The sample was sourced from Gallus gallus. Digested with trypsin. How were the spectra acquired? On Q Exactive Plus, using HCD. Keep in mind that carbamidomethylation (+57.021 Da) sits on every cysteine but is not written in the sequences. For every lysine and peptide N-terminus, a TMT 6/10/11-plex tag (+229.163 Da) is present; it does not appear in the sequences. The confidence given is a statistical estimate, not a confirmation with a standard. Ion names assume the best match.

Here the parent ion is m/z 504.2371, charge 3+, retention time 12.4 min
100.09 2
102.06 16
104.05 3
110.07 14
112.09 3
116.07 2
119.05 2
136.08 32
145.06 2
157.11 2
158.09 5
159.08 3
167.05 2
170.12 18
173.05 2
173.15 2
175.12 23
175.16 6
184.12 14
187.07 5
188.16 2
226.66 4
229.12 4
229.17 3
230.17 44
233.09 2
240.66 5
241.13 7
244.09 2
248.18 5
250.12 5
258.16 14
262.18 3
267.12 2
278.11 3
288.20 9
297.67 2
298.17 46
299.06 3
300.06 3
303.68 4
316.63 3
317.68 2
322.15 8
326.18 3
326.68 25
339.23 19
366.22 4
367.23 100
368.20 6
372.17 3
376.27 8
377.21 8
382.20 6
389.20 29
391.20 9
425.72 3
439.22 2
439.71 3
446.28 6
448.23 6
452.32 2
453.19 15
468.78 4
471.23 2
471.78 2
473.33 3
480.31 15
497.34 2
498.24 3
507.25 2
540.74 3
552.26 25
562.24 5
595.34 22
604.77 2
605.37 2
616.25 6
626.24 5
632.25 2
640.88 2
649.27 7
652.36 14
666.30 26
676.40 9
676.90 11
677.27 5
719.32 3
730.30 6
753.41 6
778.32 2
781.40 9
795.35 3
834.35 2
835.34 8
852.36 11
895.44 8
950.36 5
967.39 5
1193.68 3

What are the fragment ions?
y1+ at 175.12, y2+ at 322.15, y3+ at 453.19, y4+ at 616.25, y5+ at 730.30, b1+ at 367.23, b1++ at 184.12, b2+ at 480.31, b2++ at 240.66, b3+ at 595.34, b3++ at 298.17, b4+ at 652.36, b4++ at 326.68, b5+ at 781.40, b5++ at 391.20, b6+ at 895.44, b6++ at 448.23, y1-H2O+ at 157.11, y1-NH3+ at 158.09, y2-CH4SO+ at 258.16, y3-CH4SO+ at 389.20, y4-CH4SO+ at 552.26, y5-CH4SO+ at 666.30, y6-CH4SO+ at 795.35, y7-CH4SO+ at 852.36, y8-CH4SO+ at 967.39, b4-H2O++ at 317.68, b5-H2O++ at 382.20, b6-H2O++ at 439.22, b6-NH3++ at 439.71, a1+ at 339.23, a2+ at 452.32, a5+ at 753.41, int. DG-CO at 145.06, int. GE-CO at 159.08, int. DG at 173.05, int. GE at 187.07, int. LD at 229.12, int. EN at 244.09, int. NY-CO at 250.12, int. NY at 278.11, imm(E) at 102.06, imm(M) at 104.05, imm(H) at 110.07, imm(R-NH3) at 112.09, imm(Y) at 136.08, whole tag at 230.17

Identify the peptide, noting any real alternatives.
HLDGENYMM[Oxidation]R - probable / HLDGENYM[Oxidation]MR - outside chance
These differ only in where the modification sits.

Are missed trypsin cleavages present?
No missed sites.

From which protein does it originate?
Condensin complex subunit 1 (NCAPD2, A0A8V0ZNH5), residues 324 to 333; it is shared, with other genes numbering 1.

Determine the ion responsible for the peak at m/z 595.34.
m/z 595.34 is b3+: the first 3 residues (HLD), charge 1+.

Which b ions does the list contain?
b1, b2, b3, b4, b5 and b6.